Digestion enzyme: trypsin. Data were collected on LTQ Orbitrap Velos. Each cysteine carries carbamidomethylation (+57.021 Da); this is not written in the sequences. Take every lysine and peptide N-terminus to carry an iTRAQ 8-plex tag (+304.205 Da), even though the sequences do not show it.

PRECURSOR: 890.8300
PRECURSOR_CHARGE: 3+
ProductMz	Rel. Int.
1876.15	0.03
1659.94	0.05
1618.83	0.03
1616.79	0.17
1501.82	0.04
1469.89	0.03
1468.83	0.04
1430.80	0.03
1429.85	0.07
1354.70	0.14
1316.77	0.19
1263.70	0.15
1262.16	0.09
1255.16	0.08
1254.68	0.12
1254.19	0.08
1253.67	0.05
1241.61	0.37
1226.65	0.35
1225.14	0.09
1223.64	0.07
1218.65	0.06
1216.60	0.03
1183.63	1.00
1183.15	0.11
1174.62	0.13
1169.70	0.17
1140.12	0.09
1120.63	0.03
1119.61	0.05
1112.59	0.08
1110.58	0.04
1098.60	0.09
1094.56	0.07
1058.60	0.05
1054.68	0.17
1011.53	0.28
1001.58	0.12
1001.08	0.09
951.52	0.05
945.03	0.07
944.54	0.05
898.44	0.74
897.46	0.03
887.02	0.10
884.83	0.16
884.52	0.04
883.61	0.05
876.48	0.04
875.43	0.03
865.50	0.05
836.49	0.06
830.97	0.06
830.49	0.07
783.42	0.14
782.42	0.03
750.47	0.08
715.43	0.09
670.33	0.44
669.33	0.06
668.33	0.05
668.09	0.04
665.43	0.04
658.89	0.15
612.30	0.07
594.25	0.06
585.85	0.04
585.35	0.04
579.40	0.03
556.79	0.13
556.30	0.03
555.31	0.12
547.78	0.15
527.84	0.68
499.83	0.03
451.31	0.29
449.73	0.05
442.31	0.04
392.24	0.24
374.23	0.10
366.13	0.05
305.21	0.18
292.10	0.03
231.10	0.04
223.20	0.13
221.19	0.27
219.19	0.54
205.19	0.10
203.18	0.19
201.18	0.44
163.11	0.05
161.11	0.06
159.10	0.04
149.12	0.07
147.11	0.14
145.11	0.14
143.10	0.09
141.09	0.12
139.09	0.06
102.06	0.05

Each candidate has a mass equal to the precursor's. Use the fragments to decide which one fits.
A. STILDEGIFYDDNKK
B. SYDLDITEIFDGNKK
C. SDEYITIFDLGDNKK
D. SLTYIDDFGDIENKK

B. Matched b and y ions per candidate: 6 for A, 29 for B, 8 for C and 8 for D.

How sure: secure
Assigned peaks: 102.06 [immonium E]; 231.10 [internal TE]; 305.21 [intact tag]; 392.24 [b1]; 442.31 [y2 2+]; 451.31 [y1]; 527.84 [y4 2+]; 555.31 [b2]; 585.35 [y5 2+]; 585.85 [y5 2+ iso1]; 658.89 [y6 2+]; 670.33 [b3]; 715.43 [y7 2+]; 783.42 [b4]; 830.49 [y9 2+]; 883.61 [y2]; 884.83 [parent-H2O 3+]; 887.02 [y10 2+]; 898.44 [b5]; 944.54 [y11 2+]; 945.03 [y11 2+ iso1]; 1001.08 [y12 2+]; 1001.58 [y12 2+ iso1]; 1011.53 [b6]; 1054.68 [y4]; 1058.60 [y13 2+]; 1094.56 [b7-H2O]; 1110.58 [b14 2+]; 1112.59 [b7]; 1140.12 [y14 2+]; 1169.70 [y5]; 1241.61 [b8]; 1316.77 [y6]; 1354.70 [b9]; 1429.85 [y7]; 1616.79 [b11]; 1659.94 [y9]